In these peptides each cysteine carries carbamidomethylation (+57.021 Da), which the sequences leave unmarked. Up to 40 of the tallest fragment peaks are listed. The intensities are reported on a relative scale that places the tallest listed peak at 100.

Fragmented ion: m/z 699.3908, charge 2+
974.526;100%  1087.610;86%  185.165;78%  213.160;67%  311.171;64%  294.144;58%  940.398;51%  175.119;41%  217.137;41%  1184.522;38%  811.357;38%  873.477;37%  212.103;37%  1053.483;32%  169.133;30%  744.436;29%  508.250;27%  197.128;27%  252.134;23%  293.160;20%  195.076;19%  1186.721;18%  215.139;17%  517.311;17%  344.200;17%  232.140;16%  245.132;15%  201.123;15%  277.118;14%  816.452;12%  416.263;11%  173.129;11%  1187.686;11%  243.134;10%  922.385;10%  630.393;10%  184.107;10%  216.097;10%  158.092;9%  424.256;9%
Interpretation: NPVLTENITGLAR
P(correct): 0.50
Next best: NPVLTENLTGLAR, probability 0.50
Leucine and isoleucine cannot be told apart here.
Peak identities (best match):
| m/z | ion |
|---|---|
| 158.092 | y_1-NH3 |
| 169.133 | PV-CO internal |
| 175.119 | y_1 |
| 184.107 | a_2 |
| 185.165 | VL-CO internal |
| 195.076 | b_2-NH3 |
| 197.128 | PV internal |
| 212.103 | b_2 |
| 213.160 | VL internal |
| 215.139 | LT internal |
| 293.160 | b_3-H2O |
| 294.144 | b_3-NH3 |
| 311.171 | b_3 |
| 416.263 | y_4 |
| 424.256 | b_4 |
| 517.311 | y_5 |
| 630.393 | y_6 |
| 744.436 | y_7 |
| 873.477 | y_8 |
| 974.526 | y_9 |
| 1087.610 | y_10 |

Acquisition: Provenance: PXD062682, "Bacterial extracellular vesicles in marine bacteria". Seawater (~6 m) pre-filtered at 3 µm; cells collected on 0.22 µm filters; filtrate concentrated by tangential flow filtration (100 kDa), BEVs purified on an iodixanol gradient; proteins TCA-precipitated, reduced, alkylated, trypsin-digested; label-free LC-MS/MS on Q Exactive. Protease for the digest: trypsin. Fragmentation was carried out by HCD, with Q Exactive HF as the instrument.